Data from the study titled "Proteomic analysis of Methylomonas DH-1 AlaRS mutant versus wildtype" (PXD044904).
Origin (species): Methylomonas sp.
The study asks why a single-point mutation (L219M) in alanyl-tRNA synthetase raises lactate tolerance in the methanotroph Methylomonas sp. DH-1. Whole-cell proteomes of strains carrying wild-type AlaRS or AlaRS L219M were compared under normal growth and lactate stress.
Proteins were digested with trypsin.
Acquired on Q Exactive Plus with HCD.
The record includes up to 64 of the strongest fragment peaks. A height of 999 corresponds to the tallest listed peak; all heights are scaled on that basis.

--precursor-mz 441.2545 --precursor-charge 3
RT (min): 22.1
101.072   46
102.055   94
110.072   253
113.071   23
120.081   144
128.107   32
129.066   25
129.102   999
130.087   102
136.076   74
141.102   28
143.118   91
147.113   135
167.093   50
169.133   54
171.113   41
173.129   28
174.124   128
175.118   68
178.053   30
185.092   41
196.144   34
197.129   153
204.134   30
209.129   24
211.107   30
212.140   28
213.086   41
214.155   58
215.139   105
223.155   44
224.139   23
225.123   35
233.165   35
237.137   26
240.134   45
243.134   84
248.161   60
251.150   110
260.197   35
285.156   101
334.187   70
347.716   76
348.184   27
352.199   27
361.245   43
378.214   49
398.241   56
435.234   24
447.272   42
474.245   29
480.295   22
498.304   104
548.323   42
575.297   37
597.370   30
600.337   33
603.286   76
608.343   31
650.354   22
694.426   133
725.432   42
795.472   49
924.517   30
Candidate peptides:
- (cam)-VQLETPVHLTK (0.75)
Observed mass: 1320.742 Da
Peak annotations: y1 +K = 147.11; y2 +T = 248.16; y3 +L = 361.25; y4 +H = 498.30; y5 +V = 597.37; y6 +P = 694.43; y6(2+) = 347.72; y7 +T = 795.47; y8 +E = 924.52; b2 +(cam)-VQ = 285.16; b3 +L = 398.24; y1-NH3 = 130.09; y4-H2O = 480.30; a1 = 129.10; internal PV-CO = 169.13; internal PV = 197.13; internal LT = 215.14; internal HL-CO = 223.16; internal LE-H2O = 225.12; internal VH = 237.14; internal LE = 243.13; internal HL = 251.15; internal PVH = 334.19; internal HLT = 352.20; internal TPVH = 435.23; internal PVHL = 447.27; internal PVHLT = 548.32; imm. Q = 101.07; imm. E = 102.06; imm. H = 110.07